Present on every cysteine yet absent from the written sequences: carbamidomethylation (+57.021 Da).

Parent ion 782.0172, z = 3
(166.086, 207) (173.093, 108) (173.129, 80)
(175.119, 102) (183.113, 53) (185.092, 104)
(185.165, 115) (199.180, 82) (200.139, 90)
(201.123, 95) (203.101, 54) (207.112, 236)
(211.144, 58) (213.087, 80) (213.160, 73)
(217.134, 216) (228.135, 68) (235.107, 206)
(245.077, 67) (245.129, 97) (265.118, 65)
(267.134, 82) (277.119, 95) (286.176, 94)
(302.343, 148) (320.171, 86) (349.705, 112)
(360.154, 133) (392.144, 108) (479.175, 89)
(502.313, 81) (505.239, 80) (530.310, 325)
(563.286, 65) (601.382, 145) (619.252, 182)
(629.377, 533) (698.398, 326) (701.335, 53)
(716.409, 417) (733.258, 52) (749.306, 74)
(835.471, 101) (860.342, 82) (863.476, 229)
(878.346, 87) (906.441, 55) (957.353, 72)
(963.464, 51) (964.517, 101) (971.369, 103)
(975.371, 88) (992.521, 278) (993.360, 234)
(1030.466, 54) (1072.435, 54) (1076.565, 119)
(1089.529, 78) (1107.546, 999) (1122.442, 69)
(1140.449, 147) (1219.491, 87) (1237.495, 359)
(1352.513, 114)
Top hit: RYPIVSFEDPFDEEDHTTF
Reliability: very strong
Modifications: none | Formula: C107H146N24O36
Peaks accounted for:
166.086 → y1
267.134 → y2
505.239 → y4
749.306 → y6
878.346 → y7
1140.449 → y9
1237.495 → y10
619.252 → y10²⁺
1352.513 → y11
320.171 → b2
530.310 → b4
629.377 → b5
716.409 → b6
863.476 → b7
992.521 → b8
1107.546 → b9
860.342 → y7-H2O
975.371 → y8-H2O
1122.442 → y9-H2O
1219.491 → y10-H2O
698.398 → b6-H2O
349.705 → b6-H2O²⁺
1089.529 → b9-H2O
1030.466 → b17-H2O²⁺
502.313 → a4
601.382 → a5
185.092 → DP-CO internal
185.165 → IV-CO internal
203.101 → TT internal
207.112 → SF-CO internal
211.144 → PI internal
213.087 → DP internal
213.160 → IV internal
217.134 → PF-CO internal
235.107 → SF internal
245.077 → ED internal
245.129 → PF internal
277.119 → FE internal
360.154 → DPF internal
392.144 → FED internal
479.175 → SFED internal

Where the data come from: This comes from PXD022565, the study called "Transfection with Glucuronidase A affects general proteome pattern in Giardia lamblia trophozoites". Sample source (organism): Giardia duodenalis assemblage B. Sample details: strain: WBC6; material: trophozoites; genotype: wild type (untransfected); medium: modified TYI-S-33. Digested with trypsin. Acquisition details: instrument Q Exactive HF, fragmentation HCD.